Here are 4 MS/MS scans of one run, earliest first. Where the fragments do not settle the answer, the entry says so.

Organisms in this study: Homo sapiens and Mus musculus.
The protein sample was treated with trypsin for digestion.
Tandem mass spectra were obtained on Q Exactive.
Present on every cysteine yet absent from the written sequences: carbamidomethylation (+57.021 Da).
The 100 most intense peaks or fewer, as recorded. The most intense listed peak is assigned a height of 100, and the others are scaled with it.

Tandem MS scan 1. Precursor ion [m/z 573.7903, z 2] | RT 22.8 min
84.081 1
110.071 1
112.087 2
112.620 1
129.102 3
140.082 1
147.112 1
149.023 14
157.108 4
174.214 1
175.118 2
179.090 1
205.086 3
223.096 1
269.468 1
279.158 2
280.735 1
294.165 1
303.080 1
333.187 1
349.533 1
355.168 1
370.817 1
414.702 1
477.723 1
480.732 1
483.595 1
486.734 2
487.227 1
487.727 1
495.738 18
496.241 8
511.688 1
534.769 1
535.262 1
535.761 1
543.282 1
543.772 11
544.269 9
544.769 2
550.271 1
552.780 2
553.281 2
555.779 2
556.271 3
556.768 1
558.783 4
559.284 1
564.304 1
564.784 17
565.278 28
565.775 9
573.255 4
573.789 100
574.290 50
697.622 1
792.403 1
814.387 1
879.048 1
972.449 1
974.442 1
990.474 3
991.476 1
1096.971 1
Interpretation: RHQLQEASR plus a sodium ion in place of a proton (+21.982 Da), site not determined
Assignment confidence: moderate
What each peak is:
175.118 → y1
333.187 → y3
990.474 → y8
495.738 → y8^2
294.165 → b2
814.387 → b6
972.449 → b8
486.734 → b8^2
157.108 → y1-H2O
487.227 → y8-NH3^2
477.723 → b8-H2O^2
564.784 → precursor-H2O^2
565.278 → precursor-NH3^2
573.789 → precursor^2
110.071 → immonium H
112.087 → immonium R-NH3
487.727 → y8-NH3^2 isotope
496.241 → y8^2 isotope
565.775 → precursor-NH3^2 isotope
574.290 → precursor^2 isotope
991.476 → y8 isotope

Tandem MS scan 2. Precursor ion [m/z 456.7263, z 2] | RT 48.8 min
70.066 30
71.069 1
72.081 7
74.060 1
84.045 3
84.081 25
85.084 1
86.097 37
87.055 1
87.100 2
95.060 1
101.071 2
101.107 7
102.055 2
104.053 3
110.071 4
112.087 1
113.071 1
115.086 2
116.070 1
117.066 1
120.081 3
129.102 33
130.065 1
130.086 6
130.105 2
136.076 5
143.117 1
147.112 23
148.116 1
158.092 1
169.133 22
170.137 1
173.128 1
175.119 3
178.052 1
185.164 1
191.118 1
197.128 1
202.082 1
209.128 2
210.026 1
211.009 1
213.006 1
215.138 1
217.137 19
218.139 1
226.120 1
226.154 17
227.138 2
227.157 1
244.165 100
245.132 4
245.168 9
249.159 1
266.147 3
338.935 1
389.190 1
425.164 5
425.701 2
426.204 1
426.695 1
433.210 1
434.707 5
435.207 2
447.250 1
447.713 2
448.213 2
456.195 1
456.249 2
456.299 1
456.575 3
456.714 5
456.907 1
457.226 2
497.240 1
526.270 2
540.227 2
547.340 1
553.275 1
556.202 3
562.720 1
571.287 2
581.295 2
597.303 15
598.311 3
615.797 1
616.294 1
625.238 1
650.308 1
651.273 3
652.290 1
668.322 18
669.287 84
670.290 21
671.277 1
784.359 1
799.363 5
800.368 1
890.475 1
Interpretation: LMSTVDPK with a sodium ion in place of a proton (+21.982 Da); the site is not settled
Assignment confidence: strong
What each peak is:
147.112 → y1
244.165 → y2
581.295 → y5
668.322 → y6
799.363 → y7
245.132 → b2
433.210 → b4
669.287 → b6
129.102 → y1-H2O
130.086 → y1-NH3
226.154 → y2-H2O
227.138 → y2-NH3
650.308 → y6-H2O
651.273 → b6-H2O
217.137 → a2
425.164 → int STVD(+21.98)
70.066 → immonium P
72.081 → immonium V
74.060 → immonium T
84.081 → immonium K-NH3
86.097 → immonium L/I
101.107 → immonium K
104.053 → immonium M
71.069 → immonium P isotope
85.084 → immonium K-NH3 isotope
87.100 → immonium L/I isotope
130.105 → y1-H2O isotope
148.116 → y1 isotope
218.139 → a2 isotope
227.157 → y2-H2O isotope
245.168 → y2 isotope
670.290 → b6 isotope
800.368 → y7 isotope

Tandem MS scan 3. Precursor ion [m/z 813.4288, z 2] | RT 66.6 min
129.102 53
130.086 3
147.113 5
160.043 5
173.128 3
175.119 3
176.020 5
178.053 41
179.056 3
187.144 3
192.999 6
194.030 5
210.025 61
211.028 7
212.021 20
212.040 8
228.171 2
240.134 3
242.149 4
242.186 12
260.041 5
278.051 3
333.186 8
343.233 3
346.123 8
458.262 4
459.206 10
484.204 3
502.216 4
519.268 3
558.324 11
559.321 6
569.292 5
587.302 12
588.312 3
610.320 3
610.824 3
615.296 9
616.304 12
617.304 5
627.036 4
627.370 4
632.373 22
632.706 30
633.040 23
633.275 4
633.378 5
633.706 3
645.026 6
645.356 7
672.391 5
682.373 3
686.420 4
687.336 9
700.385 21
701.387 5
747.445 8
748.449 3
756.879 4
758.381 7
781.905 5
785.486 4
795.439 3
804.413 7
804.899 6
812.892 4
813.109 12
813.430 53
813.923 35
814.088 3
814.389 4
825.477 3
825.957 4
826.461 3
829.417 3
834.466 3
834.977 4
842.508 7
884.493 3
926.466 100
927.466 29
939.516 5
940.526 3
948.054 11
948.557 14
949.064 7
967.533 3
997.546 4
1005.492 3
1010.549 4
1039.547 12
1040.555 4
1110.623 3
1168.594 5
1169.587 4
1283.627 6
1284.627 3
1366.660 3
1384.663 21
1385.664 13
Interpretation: IKTDELPAAAPADSAR
Assignment confidence: very strong
PTMs: none
Molecular formula: C69H116N20O25
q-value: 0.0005
What each peak is:
175.119 → y1
333.186 → y3
616.304 → y6
687.336 → y7
758.381 → y8
829.417 → y9
926.466 → y10
1039.547 → y11
1168.594 → y12
1283.627 → y13
1384.663 → y14
756.879 → y15^2
242.186 → b2
343.233 → b3
458.262 → b4
587.302 → b5
700.385 → b6
939.516 → b9
1010.549 → b10
502.216 → y5-NH3
1366.660 → y14-H2O
569.292 → b5-H2O
682.373 → b6-H2O
672.391 → a6
804.413 → precursor-H2O^2
804.899 → precursor-NH3^2
813.430 → precursor^2
240.134 → int PAA
346.123 → int TDE
459.206 → int TDEL
617.304 → y6 isotope
701.387 → b6 isotope
927.466 → y10 isotope
940.526 → b9 isotope
1040.555 → y11 isotope
1284.627 → y13 isotope
1385.664 → y14 isotope

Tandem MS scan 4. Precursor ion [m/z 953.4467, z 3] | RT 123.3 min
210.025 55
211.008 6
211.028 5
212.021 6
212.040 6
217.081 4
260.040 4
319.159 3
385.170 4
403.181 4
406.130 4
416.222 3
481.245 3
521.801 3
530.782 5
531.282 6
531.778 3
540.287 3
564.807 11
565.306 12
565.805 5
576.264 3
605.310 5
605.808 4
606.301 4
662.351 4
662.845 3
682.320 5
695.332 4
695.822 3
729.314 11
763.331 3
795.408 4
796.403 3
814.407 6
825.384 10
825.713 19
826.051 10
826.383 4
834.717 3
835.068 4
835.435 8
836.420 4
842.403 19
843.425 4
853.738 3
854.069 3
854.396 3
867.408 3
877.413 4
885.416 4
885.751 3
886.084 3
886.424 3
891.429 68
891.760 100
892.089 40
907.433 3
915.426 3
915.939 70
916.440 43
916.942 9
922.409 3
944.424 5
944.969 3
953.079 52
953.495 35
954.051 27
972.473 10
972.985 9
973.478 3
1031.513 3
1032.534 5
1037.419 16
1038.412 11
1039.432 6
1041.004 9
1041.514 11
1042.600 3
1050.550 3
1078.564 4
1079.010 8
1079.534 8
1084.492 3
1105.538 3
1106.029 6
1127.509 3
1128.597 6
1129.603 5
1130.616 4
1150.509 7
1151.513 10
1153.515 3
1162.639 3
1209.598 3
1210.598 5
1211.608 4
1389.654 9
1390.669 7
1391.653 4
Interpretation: no reliable match